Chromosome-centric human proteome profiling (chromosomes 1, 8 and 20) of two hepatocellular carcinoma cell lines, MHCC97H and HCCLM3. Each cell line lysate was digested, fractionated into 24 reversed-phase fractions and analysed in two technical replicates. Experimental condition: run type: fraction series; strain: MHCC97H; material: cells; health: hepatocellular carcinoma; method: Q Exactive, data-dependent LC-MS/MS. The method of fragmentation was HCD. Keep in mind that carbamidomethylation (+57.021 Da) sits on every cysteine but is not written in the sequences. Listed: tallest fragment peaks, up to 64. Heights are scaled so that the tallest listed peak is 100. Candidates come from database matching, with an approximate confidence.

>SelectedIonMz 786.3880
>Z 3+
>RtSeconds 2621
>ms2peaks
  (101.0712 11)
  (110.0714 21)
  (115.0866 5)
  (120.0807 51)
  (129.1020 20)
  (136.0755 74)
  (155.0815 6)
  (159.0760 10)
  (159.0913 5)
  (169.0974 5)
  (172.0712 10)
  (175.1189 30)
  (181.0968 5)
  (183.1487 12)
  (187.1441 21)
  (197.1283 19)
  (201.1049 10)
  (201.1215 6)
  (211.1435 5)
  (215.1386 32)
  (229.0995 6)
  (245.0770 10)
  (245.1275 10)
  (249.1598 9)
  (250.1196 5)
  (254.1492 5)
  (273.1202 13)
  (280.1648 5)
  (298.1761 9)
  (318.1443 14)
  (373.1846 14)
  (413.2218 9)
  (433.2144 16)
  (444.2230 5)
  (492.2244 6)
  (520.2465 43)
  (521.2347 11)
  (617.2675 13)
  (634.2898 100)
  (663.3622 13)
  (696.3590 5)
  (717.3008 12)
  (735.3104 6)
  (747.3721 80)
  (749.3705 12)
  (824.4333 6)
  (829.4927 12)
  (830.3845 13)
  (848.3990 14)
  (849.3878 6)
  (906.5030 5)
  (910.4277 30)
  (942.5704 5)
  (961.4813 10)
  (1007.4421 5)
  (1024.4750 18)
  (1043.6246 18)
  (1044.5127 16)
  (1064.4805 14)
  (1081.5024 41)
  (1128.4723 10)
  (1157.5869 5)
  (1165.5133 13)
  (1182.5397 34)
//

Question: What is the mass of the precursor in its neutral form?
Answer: 2356.142 Da, found by subtracting 1.00728 from the m/z and multiplying the difference by 3.

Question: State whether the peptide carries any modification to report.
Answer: Modifications to report: none.

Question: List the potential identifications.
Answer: {"YGPMAGGTLLTLTGNYLNSGNSR": 0.99}

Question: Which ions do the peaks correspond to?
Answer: imm(Y) = 136.0755, internal GP = 155.0815, internal GT = 159.0760, internal GN = 172.0712, y1 = 175.1189, internal TL-CO = 187.1441, internal TL-H2O = 197.1283, internal PM-CO = 201.1049, internal TL = 215.1386, internal PM = 229.0995, y2-NH3 = 245.1275, internal TGN = 273.1202, b3 = 318.1443, y4 = 433.2144, y5 = 520.2465, y6-NH3 = 617.2675, y6 = 634.2898, b8-H2O = 717.3008, b8 = 735.3104, y7 = 747.3721, b9-H2O = 830.3845, b9 = 848.3990, y8 = 910.4277, b10 = 961.4813, y9-NH3 = 1007.4421, y9 = 1024.4750, b11-H2O = 1044.5127, y10-NH3 = 1064.4805, y10 = 1081.5024, b12-H2O = 1157.5869, y11-NH3 = 1165.5133, y11 = 1182.5397

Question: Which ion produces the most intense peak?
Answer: The m/z 634.2898 peak is y6, meaning the last 6 residues (NSGNSR), charge 1+.